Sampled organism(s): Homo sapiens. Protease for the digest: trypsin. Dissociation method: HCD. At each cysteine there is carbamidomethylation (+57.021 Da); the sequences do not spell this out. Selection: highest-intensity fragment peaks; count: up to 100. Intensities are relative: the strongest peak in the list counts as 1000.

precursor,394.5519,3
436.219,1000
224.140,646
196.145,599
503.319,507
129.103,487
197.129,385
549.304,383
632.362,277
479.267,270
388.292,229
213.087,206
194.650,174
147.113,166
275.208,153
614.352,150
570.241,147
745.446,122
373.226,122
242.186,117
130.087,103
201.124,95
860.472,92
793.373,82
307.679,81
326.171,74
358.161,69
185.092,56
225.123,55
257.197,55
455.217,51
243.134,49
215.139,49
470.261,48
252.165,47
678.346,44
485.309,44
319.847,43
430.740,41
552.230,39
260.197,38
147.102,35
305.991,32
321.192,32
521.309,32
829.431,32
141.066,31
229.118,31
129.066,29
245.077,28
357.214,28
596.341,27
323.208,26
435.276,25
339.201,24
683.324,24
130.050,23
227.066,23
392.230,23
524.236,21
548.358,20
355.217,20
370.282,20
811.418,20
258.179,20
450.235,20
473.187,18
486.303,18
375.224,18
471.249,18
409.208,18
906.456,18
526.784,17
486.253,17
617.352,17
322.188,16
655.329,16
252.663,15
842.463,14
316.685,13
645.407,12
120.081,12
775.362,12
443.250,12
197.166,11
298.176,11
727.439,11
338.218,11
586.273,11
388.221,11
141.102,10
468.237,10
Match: (-17.03)-QLPDLEDLKK
Certainty: 0.99
Molecular formula: C53H88N12O18
Monoisotopic mass: 1180.6340 Da
Bonds covered: 8 of 9
Protein: Carbohydrate sulfotransferase 15 (CHST15, Q7LFX5)
Position in protein: 169-178
Precursor neutral mass: 1180.634 Da
Order not fixed by the main ion series: Q1-L2
Fragment annotation: 129.103 (y1-H2O), 130.087 (y1-NH3), 147.113 (y1), 194.650 (y3 2+), 197.129 (a2), 225.123 (b2), 252.165 (y4 2+), 257.197 (y2-H2O), 258.179 (y2-NH3), 275.208 (y2), 307.679 (y5-H2O 2+), 316.685 (y5 2+), 319.847 (y8 3+), 326.171 (internal LPD), 357.214 (internal DLK), 358.161 (internal DLE), 370.282 (y3-H2O), 373.226 (y6 2+), 388.292 (y3), 430.740 (y7 2+), 455.217 (internal PDLE), 470.261 (y8-H2O 2+), 471.249 (internal LEDL), 473.187 (internal DLED), 479.267 (y8 2+), 485.309 (y4-H2O), 486.253 (internal EDLK), 503.319 (y4), 570.241 (internal PDLED), 614.352 (y5-H2O), 632.362 (y5), 683.324 (internal PDLEDL), 727.439 (y6-H2O), 745.446 (y6), 842.463 (y7-H2O), 860.472 (y7)